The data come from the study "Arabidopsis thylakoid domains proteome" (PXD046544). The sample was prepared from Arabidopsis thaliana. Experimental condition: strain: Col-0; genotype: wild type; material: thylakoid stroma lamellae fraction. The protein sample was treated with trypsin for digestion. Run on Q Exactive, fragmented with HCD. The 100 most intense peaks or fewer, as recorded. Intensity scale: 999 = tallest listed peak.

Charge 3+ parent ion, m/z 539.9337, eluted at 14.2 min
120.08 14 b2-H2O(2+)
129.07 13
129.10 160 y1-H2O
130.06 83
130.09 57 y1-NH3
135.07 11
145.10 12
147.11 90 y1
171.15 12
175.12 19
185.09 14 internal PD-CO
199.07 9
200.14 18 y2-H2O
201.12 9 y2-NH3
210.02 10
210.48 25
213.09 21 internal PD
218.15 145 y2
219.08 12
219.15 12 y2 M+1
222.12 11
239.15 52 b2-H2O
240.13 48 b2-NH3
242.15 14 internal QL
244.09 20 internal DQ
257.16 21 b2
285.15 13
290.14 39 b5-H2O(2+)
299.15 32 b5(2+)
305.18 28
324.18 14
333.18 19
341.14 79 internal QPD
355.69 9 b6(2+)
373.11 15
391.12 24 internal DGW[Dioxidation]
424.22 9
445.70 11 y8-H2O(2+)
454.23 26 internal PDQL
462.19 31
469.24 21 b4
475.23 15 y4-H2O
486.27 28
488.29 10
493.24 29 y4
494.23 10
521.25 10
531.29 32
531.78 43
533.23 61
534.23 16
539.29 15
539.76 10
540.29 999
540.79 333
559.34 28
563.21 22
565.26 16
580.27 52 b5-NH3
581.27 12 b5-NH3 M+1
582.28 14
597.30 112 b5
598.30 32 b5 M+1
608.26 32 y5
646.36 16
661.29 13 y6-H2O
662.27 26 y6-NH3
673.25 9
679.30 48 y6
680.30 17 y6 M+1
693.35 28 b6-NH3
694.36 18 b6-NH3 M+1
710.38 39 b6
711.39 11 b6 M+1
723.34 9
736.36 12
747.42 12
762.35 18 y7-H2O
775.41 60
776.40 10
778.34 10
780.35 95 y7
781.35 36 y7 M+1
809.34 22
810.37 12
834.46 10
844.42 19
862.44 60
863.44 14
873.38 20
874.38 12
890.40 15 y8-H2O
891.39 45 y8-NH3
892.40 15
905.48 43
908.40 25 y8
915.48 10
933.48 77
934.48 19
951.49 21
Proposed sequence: KQPDQLQTADGW[Dioxidation]AK
Assignment confidence: 0.90
Could also be: none close
Modifications: dioxidation on W12
Chemical formula: C69H108N20O25
Calculated mass: 1616.7794 Da
Backbone bonds with an ion: 10 of 13
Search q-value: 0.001
Residues whose order the peaks leave open: K1-Q2, P3-D4, G11-W12